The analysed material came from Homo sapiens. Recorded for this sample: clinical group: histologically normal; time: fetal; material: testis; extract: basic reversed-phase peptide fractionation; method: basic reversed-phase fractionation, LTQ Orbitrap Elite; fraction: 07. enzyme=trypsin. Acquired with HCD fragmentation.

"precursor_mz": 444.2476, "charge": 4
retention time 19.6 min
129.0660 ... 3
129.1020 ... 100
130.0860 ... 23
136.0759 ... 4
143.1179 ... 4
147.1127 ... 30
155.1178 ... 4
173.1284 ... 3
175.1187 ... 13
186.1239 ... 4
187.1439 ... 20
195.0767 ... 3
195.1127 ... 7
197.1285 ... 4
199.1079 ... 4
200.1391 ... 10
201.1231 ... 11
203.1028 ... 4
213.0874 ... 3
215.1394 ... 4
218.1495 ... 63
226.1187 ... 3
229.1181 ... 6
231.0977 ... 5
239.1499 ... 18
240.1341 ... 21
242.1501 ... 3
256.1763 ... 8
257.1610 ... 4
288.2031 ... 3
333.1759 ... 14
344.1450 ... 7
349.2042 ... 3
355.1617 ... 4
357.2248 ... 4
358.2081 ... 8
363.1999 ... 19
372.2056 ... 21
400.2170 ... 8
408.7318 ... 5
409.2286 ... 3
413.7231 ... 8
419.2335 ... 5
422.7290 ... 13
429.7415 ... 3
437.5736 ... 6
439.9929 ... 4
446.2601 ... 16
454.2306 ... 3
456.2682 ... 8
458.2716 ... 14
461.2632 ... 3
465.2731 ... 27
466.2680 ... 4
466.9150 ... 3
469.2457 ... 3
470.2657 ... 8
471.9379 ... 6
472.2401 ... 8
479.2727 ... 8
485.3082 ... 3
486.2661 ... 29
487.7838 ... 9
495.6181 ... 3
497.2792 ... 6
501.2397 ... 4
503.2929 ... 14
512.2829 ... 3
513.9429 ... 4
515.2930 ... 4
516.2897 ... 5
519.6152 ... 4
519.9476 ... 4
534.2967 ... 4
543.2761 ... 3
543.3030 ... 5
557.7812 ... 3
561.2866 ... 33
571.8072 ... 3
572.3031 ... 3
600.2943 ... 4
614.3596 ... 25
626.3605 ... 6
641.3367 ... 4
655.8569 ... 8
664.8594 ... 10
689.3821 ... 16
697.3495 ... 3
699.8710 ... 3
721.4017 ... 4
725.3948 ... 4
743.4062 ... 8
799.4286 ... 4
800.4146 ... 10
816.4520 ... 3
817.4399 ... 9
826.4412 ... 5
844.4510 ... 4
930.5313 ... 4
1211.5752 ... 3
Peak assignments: y1 (147.1127), y2 (218.1495), y3 (333.1759), y4 (446.2601), y5 (561.2866), y6 (689.3821), y7 (817.4399), y8 (930.5313), y9^2 (516.2897), b2 (256.1763), b3 (357.2248), b4 (486.2661), b5 (614.3596), b6 (743.4062), b6^2 (372.2056), b7 (844.4510), b7^2 (422.7290), b8^2 (479.2727), b9^2 (543.3030), b11^2 (664.8594), b12^2 (721.4017), b13^3 (519.6152), y1-18 (129.1020), y1-17 (130.0860), y2-18 (200.1391), y2-17 (201.1231), y5-18 (543.2761), y7-18 (799.4286), y7-17 (800.4146), y7-18^2 (400.2170), y10-18^2 (571.8072), y10-17^2 (572.3031), b2-17 (239.1499), b6-18 (725.3948), b6-18^2 (363.1999), b7-18 (826.4412), b7-18^2 (413.7231), b8-18^2 (470.2657), b9-18^2 (534.2967), b11-18^2 (655.8569), a4 (458.2716), a7 (816.4520), p-17^4 (439.9929), internal-TI-28 (187.1439), internal-TI-18 (197.1285), internal-TE-28 (203.1028), internal-TE-18 (213.0874), internal-TI (215.1394), internal-DL (229.1181), internal-TE (231.0977), internal-IQ (242.1501), internal-QK (257.1610), internal-DLD (344.1450), internal-ETIQ (472.2401), internal-RTEK (515.2930), b13^3+i (519.9476)
Likeliest peptide: VRTEKETIQKDLDAK (99%)
Chemical formula: C75H132N22O27
Intensity explained: 73%
Bond coverage: 13 of 14
Source protein: Nucleoprotein TPR (TPR, P12270)
Protein's organism: Homo sapiens
Observed mass: 1772.961 Da
Residues whose order the peaks leave open: V1-R2